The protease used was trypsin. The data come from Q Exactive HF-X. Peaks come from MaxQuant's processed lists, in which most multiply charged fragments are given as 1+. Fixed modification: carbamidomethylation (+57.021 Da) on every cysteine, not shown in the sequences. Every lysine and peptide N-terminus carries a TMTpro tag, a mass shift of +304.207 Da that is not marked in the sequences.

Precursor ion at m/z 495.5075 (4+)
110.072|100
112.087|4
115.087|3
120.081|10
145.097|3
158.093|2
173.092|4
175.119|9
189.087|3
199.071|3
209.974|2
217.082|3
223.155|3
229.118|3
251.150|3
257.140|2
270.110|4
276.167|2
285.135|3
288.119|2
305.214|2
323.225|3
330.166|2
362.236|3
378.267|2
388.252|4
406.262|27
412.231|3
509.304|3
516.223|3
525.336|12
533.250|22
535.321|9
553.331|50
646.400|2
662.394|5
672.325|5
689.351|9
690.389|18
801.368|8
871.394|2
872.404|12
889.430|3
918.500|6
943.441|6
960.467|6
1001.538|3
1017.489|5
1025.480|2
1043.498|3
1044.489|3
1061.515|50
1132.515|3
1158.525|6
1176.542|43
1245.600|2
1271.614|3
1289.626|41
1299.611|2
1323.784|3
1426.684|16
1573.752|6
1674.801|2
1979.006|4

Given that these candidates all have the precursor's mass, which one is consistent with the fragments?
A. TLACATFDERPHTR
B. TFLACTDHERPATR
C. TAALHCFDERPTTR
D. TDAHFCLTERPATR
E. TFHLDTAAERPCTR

Choose E, TFHLDTAAERPCTR. The counts of b and y ions that match are 4 for A, 6 for B, 4 for C, 4 for D and 15 for E.

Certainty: 99%
Interpreted peaks:
Imm-H: 110.072
Imm-R-NH3: 112.087
Imm-F: 120.081
internal TA-CO: 145.097
y1-NH3: 158.093
internal TA: 173.092
y1: 175.119
internal DT-CO: 189.087
internal DT-H2O: 199.071
internal DT: 217.082
internal HL-CO: 223.155
internal LD: 229.118
internal HL: 251.150
internal FH-CO: 257.140
internal DTA-H2O: 270.110
y2: 276.167
internal FH: 285.135
internal DTA: 288.119
intact tag: 305.214
internal LDT: 330.166
a1: 378.267
b1: 406.262
y4-NH3: 516.223
a2: 525.336
y4: 533.250
b2-H2O: 535.321
b2: 553.331
a3: 662.394
y5-NH3: 672.325
y5: 689.351
b3: 690.389
y6-NH3: 801.368
y7-NH3: 872.404
y7: 889.430
b5: 918.500
y8-NH3: 943.441
y8: 960.467
b6-H2O: 1001.538
y9-H2O: 1043.498
y9-NH3: 1044.489
y9: 1061.515
y10-H2O: 1158.525
y10: 1176.542
y11-H2O: 1271.614
y11: 1289.626
y12: 1426.684
y13: 1573.752
parent: 1979.006